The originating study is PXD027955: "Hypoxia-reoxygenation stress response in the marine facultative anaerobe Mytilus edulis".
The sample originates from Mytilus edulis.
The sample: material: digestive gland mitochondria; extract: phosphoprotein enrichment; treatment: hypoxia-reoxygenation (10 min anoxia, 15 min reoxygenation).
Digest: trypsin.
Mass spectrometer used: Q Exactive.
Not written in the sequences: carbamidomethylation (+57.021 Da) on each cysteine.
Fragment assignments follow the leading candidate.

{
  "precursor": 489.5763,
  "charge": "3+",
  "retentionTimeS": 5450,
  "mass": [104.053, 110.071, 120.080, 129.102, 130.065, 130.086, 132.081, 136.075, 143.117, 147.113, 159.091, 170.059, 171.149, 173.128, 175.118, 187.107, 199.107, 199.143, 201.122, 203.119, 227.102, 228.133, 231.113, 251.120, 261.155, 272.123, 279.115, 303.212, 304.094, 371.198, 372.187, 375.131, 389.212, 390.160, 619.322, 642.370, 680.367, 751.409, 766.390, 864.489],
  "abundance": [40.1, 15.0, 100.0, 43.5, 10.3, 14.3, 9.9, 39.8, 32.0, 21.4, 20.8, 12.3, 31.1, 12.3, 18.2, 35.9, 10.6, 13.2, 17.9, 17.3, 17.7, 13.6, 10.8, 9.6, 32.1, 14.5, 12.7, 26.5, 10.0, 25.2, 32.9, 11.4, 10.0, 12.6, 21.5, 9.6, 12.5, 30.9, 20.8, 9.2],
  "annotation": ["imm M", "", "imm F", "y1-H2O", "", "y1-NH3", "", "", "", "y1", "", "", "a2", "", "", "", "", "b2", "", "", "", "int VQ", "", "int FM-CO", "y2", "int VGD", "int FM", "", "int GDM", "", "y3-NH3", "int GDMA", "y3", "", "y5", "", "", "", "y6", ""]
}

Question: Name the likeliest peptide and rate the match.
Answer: VVGDMAQFMVQNK (very high)

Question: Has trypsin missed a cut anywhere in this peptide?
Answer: The peptide contains none.

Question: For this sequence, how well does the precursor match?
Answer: Calculated m/z 489.5759 implies an error of +0.9 ppm.